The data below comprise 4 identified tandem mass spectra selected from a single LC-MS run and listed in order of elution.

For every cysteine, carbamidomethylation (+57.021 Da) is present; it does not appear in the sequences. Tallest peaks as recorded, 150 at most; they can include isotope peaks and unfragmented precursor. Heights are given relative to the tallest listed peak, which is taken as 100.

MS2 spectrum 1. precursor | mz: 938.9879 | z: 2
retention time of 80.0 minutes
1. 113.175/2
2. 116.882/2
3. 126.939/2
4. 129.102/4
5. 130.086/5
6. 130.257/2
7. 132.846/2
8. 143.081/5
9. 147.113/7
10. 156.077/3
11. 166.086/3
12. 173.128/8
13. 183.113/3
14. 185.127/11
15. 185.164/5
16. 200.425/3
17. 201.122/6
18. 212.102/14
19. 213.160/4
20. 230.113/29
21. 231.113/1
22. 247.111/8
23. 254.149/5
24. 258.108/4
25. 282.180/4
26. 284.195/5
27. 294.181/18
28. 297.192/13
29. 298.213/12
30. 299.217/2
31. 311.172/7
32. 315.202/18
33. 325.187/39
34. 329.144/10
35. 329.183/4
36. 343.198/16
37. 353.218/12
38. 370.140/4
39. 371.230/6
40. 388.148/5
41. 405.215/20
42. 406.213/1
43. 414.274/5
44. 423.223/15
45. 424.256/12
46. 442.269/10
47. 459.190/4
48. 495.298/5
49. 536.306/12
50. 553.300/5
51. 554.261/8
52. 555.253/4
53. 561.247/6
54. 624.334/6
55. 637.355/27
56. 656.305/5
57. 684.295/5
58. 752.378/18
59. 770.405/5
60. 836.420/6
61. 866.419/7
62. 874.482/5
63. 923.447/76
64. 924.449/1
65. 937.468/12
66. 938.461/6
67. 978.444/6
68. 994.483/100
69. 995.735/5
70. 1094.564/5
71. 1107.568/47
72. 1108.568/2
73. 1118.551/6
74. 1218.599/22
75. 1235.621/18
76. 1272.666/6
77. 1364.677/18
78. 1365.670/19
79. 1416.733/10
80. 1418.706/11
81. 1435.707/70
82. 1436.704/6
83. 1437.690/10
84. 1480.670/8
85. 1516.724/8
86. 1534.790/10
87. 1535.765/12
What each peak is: y_1 at 147.113; y_2 at 294.181; y_3 at 423.223; y_4 at 536.306; y_5 at 637.355; y_6 at 752.378; y_7 at 866.419; y_8 at 923.447; y_9 at 994.483; y_10 at 1107.568; y_11 at 1235.621; y_12 at 1364.677; y_13 at 1435.707; y_14 at 1534.790; b_2 at 143.081; b_3 at 230.113; b_4 at 343.198; b_5 at 442.269; b_8 at 770.405; y_1-H2O at 129.102; y_1-NH3 at 130.086; y_3-H2O at 405.215; y_11-NH3 at 1218.599; b_3-H2O at 212.102; b_4-H2O at 325.187; b_5-H2O at 424.256; b_6-H2O at 495.298; b_7-H2O at 624.334; a_4 at 315.202; a_5 at 414.274; internal SI-CO at 173.128; internal SI-H2O at 183.113; internal IA at 185.127; internal IV-CO at 185.164; internal SI at 201.122; internal IV at 213.160; internal EQ at 258.108; internal IVA at 284.195; internal AEQ at 329.144; internal ASIV at 371.230; internal GNDT at 388.148; y_8 isotope at 924.449; y_10 isotope at 1108.568; y_12 isotope at 1365.670; y_13 isotope at 1436.704
ID: AASIVAEQIAGNDTIEFK, 99%
Cleavages seen: 16 of 17
Protein: Coenzyme A disulfide reductase (cdr, Q99VC0)

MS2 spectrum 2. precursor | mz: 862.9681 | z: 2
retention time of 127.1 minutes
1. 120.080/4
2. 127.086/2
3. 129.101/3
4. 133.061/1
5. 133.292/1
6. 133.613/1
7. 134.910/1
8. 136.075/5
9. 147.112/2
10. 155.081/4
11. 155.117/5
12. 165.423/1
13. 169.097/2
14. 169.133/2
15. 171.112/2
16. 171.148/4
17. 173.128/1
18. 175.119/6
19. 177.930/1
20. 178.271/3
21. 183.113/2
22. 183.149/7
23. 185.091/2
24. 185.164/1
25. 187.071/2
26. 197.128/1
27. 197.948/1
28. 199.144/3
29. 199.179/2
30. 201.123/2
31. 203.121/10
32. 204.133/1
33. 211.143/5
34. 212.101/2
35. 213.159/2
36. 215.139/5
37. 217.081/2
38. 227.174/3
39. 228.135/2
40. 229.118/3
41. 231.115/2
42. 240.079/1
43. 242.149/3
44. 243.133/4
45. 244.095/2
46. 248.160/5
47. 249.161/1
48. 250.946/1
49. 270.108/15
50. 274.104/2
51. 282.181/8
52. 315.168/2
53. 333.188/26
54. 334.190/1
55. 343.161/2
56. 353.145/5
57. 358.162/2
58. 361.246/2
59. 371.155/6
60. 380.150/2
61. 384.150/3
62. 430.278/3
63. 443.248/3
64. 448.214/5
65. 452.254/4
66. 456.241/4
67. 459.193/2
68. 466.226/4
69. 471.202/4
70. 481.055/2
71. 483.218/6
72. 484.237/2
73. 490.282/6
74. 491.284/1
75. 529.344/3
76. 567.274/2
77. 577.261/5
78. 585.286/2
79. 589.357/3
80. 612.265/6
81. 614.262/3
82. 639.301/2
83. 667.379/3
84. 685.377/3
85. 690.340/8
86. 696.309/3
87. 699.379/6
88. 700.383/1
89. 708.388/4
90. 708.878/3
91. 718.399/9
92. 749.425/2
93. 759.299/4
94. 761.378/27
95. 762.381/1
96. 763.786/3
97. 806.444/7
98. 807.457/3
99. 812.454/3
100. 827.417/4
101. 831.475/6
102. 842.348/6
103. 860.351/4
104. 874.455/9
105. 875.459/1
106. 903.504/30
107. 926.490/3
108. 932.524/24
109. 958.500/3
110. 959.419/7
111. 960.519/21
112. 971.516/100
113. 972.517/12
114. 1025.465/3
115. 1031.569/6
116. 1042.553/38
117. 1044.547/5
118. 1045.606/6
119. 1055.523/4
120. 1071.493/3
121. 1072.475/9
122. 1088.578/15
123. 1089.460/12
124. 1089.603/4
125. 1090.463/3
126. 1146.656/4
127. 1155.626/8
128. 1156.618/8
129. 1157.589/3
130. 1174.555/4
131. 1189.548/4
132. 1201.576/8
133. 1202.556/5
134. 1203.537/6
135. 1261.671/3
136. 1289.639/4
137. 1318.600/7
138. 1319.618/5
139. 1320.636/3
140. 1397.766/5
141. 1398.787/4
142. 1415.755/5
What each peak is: y_1 at 147.112; y_2 at 248.160; y_3 at 361.246; y_4 at 490.282; y_5 at 589.357; y_6 at 718.399; y_7 at 831.475; y_8 at 932.524; y_9 at 1045.606; y_10 at 1146.656; y_11 at 1261.671; y_13 at 1415.755; y_13++ at 708.388; y_1-H2O at 129.101; y_13-H2O at 1397.766; y_13-H2O++ at 699.379; a_2 at 183.113; a_3 at 282.181; y_2 isotope at 249.161; y_4 isotope at 491.284
ID: [Gln->pyro-Glu]-QVVPGDTLTLEVEITK, 90%
Cleavages seen: 12 of 15
Protein: 3-hydroxyacyl-[acyl-carrier-protein] dehydratase FabZ (fabZ, P64107)

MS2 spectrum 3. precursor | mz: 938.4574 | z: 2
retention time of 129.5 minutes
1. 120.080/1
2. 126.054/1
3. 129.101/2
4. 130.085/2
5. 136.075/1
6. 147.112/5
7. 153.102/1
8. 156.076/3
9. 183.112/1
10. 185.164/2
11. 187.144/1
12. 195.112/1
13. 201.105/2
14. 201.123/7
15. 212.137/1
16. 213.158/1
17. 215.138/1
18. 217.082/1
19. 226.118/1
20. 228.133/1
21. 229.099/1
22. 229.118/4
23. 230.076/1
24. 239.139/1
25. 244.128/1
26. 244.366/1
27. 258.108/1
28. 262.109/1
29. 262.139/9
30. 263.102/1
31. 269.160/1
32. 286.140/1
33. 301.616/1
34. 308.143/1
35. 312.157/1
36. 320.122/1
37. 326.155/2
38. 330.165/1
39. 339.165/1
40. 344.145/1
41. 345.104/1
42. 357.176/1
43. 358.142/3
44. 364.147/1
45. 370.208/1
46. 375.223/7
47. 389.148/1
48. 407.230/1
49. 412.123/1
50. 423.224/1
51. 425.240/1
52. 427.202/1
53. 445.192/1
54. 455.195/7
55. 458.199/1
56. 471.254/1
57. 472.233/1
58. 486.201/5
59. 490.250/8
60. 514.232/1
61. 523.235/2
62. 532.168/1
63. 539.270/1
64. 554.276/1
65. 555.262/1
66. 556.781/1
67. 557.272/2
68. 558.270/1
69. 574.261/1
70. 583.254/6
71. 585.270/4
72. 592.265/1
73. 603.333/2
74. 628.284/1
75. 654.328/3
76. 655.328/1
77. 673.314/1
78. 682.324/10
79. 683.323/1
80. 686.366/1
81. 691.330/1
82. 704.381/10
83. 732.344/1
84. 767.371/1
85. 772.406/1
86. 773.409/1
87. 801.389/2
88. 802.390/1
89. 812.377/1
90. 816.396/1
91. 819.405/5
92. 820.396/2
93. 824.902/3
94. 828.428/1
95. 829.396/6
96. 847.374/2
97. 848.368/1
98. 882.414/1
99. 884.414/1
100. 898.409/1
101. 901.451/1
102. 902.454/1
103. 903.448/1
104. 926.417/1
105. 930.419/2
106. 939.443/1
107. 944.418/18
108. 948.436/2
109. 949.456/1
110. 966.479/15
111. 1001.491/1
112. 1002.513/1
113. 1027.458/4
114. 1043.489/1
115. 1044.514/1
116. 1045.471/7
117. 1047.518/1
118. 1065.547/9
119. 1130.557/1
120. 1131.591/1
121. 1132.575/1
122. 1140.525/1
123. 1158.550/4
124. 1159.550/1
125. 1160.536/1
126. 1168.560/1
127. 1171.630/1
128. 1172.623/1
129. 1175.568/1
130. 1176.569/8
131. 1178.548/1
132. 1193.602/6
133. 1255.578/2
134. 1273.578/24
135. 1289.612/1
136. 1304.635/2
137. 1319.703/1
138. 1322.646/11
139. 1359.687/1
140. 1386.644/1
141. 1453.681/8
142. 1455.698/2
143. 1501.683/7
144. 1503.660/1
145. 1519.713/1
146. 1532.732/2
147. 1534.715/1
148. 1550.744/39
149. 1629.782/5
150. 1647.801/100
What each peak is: y_1 at 147.112; y_2 at 262.139; y_3 at 375.223; y_4 at 490.250; y_5 at 603.333; y_6 at 704.381; y_7 at 819.405; y_8 at 966.479; y_9 at 1065.547; y_10 at 1193.602; y_11 at 1322.646; y_12 at 1453.681; y_13 at 1550.744; y_14 at 1647.801; b_2 at 229.118; b_4 at 423.224; b_11 at 1273.578; b_13 at 1501.683; y_1-H2O at 129.101; y_1-NH3 at 130.085; y_2-H2O at 244.128; y_6-H2O at 686.366; y_8-NH3 at 949.456; y_10-NH3 at 1176.569; y_11-H2O at 1304.635; y_13-H2O at 1532.732; y_14-H2O at 1629.782; a_2 at 201.123; internal TL-CO at 187.144; internal PP at 195.112; internal PM-CO at 201.105; internal TL at 215.138; internal DT at 217.082; internal QV at 228.133; internal PM at 229.099; internal EQ at 258.108; internal FD at 263.102; internal DTL-H2O at 312.157; internal PPM at 326.155; internal DTL at 330.165; internal EQV-H2O at 339.165; internal DLD at 344.145; internal EQV at 357.176; internal PME at 358.142; internal FDT at 364.147; internal MEQ at 389.148; internal DTLD at 445.192; internal PPME at 455.195; internal PMEQ at 486.201; internal PPMEQ at 583.254; internal PMEQV at 585.270; internal PPMEQV at 682.324; F immonium at 120.080; internal PPMEQV isotope at 683.323
ID: DLPPMEQVFDTLDLDK, 99%
Cleavages seen: 14 of 15

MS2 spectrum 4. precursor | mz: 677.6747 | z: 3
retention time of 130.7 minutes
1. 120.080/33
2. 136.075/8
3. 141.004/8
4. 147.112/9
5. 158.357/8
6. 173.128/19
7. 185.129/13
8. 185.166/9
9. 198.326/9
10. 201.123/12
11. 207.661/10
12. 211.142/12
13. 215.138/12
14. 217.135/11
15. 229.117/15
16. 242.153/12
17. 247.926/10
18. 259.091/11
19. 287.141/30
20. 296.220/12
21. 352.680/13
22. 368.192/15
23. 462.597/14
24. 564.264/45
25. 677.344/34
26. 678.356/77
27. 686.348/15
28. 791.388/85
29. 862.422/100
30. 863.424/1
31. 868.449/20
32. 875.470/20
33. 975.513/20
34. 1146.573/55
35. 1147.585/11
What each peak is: y_1 at 147.112; y_5 at 564.264; y_7 at 791.388; y_8 at 862.422; y_9 at 975.513; y_11 at 1146.573; b_2 at 287.141; internal LS-CO at 173.128; internal IA at 185.129; internal LS at 201.123; internal VE at 229.117; internal EE at 259.091; y_8 isotope at 863.424; y_11 isotope at 1147.585
ID: [Acetyl]-MIVEEIQGNIANLSNSEK, 90%
Cleavages seen: 7 of 17
Protein: Urease accessory protein UreE (ureE, Q99RY1)

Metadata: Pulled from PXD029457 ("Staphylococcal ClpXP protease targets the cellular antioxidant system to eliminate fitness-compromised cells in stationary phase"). Sampled organism(s): Staphylococcus aureus. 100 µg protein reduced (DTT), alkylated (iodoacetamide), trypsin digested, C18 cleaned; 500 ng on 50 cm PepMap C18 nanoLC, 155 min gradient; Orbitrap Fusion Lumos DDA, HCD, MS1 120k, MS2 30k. Proteolytic enzyme: trypsin. MS instrument: Orbitrap Fusion Lumos.